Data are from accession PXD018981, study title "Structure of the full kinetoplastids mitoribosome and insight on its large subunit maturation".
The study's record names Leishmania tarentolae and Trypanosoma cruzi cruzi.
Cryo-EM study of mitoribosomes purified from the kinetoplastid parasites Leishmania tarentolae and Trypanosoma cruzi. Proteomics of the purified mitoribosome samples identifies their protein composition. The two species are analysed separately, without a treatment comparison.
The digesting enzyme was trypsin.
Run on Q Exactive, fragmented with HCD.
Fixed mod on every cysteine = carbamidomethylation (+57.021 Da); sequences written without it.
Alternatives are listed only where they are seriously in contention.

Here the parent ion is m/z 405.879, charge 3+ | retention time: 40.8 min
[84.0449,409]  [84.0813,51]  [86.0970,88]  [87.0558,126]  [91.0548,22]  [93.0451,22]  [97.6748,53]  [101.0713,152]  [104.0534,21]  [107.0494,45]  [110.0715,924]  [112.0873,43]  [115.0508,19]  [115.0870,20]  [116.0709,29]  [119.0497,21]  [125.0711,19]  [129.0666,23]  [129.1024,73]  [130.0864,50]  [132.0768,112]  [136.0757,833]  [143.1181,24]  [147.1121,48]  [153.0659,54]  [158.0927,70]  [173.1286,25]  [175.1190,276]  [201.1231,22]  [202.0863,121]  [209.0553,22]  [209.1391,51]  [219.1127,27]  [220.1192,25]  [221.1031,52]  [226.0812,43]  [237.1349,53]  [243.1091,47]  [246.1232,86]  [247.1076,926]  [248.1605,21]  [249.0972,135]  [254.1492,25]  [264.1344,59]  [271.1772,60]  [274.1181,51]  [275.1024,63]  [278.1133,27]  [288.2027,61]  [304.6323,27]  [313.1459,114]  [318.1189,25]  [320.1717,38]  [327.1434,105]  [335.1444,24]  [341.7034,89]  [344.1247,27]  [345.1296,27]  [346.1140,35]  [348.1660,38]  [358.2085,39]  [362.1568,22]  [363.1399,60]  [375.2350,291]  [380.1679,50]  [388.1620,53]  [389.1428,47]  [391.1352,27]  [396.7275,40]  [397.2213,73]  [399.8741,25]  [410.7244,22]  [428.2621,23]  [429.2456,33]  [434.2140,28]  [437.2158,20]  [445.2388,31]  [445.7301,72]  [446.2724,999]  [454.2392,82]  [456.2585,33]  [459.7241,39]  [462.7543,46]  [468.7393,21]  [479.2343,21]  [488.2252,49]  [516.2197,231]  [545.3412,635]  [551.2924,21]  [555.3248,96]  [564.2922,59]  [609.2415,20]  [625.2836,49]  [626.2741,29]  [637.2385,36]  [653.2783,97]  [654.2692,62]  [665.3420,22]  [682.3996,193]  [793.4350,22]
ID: QYNQHVASLR - 99%
Modifications: none; Elemental formula: C52H82N18O16; Calculated monoisotopic mass: 1214.6156 Da; Bonds covered: 7 of 9; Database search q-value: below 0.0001; Protein: Pentacotripeptide-repeat region of PRORP domain-containing protein (LtaPh_2904451, A0A640KL19); Organism: Leishmania tarentolae; Precursor neutral mass: 1214.615 Da
Identified fragments:
84.0449,immonium Q-NH3
86.0970,immonium L/I
87.0558,immonium N
101.0713,a1
110.0715,immonium H
112.0873,immonium R-NH3
136.0757,immonium Y
158.0927,y1-NH3
173.1286,internal SL-CO
175.1190,y1
201.1231,internal SL
209.1391,internal HV-CO
237.1349,internal HV
243.1091,internal NQ
264.1344,a2
271.1772,y2-NH3
274.1181,b2-H2O
275.1024,b2-NH3
278.1133,internal YN
288.2027,y2
327.1434,b5-H2O++
341.7034,y6++
358.2085,y3-NH3
375.2350,y3
380.1679,internal NQH
388.1620,b3-H2O
389.1428,b3-NH3
396.7275,y7-H2O++
397.2213,y7-NH3++
399.8741,p-H2O+++
428.2621,y4-H2O
429.2456,y4-NH3
446.2724,y4
454.2392,y8-NH3++
462.7543,y8++
479.2343,internal NQHV
516.2197,b4-H2O
545.3412,y5
653.2783,b5-H2O
654.2692,b5-NH3
682.3996,y6
793.4350,y7-NH3